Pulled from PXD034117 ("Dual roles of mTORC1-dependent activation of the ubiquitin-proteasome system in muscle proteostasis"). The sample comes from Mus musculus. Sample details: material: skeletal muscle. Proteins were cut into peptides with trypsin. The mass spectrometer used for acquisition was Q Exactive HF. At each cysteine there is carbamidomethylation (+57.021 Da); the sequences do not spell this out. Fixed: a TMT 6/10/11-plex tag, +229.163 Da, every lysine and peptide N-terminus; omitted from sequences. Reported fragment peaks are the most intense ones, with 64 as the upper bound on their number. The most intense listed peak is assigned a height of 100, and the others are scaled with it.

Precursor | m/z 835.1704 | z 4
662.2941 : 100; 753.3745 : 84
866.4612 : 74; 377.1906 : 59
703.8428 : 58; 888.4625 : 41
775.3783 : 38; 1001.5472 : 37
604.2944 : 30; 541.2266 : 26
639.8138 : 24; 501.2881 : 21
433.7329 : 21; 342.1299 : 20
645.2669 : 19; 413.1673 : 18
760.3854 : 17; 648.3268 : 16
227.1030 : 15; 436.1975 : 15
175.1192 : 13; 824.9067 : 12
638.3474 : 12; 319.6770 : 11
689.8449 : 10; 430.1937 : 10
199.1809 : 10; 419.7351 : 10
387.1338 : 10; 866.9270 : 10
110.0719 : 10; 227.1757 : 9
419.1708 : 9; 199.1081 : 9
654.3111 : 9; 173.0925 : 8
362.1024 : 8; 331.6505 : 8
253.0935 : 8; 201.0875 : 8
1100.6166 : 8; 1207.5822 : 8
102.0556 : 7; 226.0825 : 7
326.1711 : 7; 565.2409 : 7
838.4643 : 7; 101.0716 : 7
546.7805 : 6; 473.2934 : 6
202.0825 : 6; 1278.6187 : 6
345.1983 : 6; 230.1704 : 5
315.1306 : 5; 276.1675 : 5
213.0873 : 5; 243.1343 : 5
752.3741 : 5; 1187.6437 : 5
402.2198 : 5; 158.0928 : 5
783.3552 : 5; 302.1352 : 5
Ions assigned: [(101.0716, "imm Q"), (102.0556, "imm E"), (110.0719, "imm H"), (158.0928, "y1-NH3"), (173.0925, "int. TA"), (175.1192, "y1"), (199.1081, "int. PE-CO"), (199.1809, "int. II-CO"), (201.0875, "int. AE"), (202.0825, "int. NS"), (227.1030, "int. PE"), (227.1757, "int. II"), (230.1704, "whole tag"), (243.1343, "int. LE"), (253.0935, "int. HD"), (276.1675, "y2"), (302.1352, "int. ETA"), (315.1306, "int. DAQ"), (319.6770, "b4++"), (326.1711, "int. DIP"), (331.6505, "y5++"), (342.1299, "int. PED"), (345.1983, "b1"), (377.1906, "b5++"), (387.1338, "int. PEC"), (402.2198, "b2"), (413.1673, "int. PEDA"), (419.1708, "y3-NH3"), (433.7329, "b6++"), (436.1975, "y3"), (473.2934, "a3"), (501.2881, "b3"), (541.2266, "int. PEDAQ"), (546.7805, "b8++"), (565.2409, "y4"), (604.2944, "b9++"), (638.3474, "b4"), (639.8138, "b10++"), (645.2669, "y5-NH3"), (654.3111, "int. PEDAQL"), (662.2941, "y5"), (703.8428, "b11++"), (753.3745, "b5"), (760.3854, "b12++"), (775.3783, "y6"), (824.9067, "b13++"), (838.4643, "a6"), (866.4612, "b6"), (888.4625, "y7"), (1001.5472, "y8"), (1100.6166, "y9"), (1187.6437, "y10"), (1207.5822, "b9"), (1278.6187, "b10")]
Interpretation: DGVHDIPEDAQLETAENSSVIIIPECTR 99%
Share of listed intensity explained: 92%
Bond coverage: 22 of 27
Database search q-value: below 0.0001
Protein match: Titin (Ttn, A2ASS6)
Protein's organism: Mus musculus
Neutral mass: 3336.652 Da
Order not shown by the fragments: P7-E8, T14-S18